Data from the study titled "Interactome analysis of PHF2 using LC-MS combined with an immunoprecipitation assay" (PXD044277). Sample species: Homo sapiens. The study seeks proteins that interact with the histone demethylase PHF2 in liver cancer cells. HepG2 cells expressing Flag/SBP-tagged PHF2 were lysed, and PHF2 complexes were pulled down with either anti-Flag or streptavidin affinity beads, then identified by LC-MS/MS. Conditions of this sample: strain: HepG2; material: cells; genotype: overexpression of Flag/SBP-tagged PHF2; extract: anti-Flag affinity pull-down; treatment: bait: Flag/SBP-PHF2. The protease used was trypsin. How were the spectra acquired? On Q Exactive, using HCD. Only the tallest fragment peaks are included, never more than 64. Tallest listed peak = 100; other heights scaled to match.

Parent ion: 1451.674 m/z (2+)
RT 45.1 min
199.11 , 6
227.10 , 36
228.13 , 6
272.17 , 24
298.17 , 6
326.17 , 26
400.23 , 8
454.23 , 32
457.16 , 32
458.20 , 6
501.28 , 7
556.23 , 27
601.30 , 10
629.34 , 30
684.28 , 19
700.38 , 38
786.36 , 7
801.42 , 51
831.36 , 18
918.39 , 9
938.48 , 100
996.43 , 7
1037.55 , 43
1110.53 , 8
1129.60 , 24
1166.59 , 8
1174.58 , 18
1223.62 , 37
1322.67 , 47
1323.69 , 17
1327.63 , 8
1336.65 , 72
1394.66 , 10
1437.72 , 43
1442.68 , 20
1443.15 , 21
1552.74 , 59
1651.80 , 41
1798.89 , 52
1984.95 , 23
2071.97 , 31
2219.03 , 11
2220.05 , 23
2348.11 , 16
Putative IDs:
1) DDPEVQFSWFVDDVE[+57.0215]VHTAQTQPR 0.75
Peak labels: 938.48 y8 | 1336.65 y22 2+ | 1552.74 y13 | 1798.89 y15 | 801.42 y7 | 1322.67 y11 | 1037.55 y9 | 1437.72 y12 | 1651.80 y14 | 700.38 y6 | 1223.62 y10 | 227.10 internal-PE | 457.16 b4 | 454.23 internal-PEVQ | 2071.97 y17 | 629.34 y5 | 556.23 b5 | 326.17 internal-PEV | 272.17 y2 | 1984.95 y16 | 1443.15 precursor-NH3 2+ | 1442.68 precursor-H2O 2+ | 684.28 b6 | 831.36 b7 | 2219.03 y18 | 601.30 internal-PEVQF | 918.39 b8 | 1327.63 y22-H2O 2+ | 400.23 y3 | 501.28 y4 | 228.13 internal-VQ | 199.11 internal-PE-CO